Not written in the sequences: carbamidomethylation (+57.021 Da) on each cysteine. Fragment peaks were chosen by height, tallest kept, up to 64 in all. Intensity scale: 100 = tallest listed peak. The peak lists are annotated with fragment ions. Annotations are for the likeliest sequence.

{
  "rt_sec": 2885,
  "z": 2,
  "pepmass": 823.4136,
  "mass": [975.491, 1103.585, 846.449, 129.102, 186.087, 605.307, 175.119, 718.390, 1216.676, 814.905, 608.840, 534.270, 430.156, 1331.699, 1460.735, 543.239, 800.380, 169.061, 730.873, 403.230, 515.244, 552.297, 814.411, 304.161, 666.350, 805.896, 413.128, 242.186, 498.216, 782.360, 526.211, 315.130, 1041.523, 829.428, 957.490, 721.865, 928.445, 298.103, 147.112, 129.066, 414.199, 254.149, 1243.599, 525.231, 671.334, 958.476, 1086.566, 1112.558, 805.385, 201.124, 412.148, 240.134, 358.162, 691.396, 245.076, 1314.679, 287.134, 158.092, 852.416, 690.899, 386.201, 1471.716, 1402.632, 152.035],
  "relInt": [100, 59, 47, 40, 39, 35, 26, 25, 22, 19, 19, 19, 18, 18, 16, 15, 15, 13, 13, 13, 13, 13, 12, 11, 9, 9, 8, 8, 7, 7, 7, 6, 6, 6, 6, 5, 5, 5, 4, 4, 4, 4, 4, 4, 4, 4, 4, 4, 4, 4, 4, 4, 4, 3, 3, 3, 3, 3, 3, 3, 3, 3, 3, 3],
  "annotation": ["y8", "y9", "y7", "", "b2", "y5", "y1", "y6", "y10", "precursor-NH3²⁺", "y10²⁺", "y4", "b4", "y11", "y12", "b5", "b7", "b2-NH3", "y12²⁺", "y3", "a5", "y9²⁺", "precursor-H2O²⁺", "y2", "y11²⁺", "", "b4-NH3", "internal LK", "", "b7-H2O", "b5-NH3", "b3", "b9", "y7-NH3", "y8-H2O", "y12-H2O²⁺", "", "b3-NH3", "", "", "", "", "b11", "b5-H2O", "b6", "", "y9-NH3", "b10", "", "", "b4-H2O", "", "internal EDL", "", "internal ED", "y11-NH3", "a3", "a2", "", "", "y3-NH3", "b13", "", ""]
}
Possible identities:
* GQEDLKEQLAMVER 0.99
PTMs: none; Formula: C68H116N20O25S; Calculated monoisotopic mass: 1644.8141 Da; Intensity explained: 87%; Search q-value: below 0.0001; Precursor neutral mass: 1644.813 Da; Order not fixed by the main ion series: G1-Q2

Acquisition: The sample material stems from Mus musculus. The digesting enzyme was trypsin. Data were collected with HCD fragmentation on Q Exactive HF.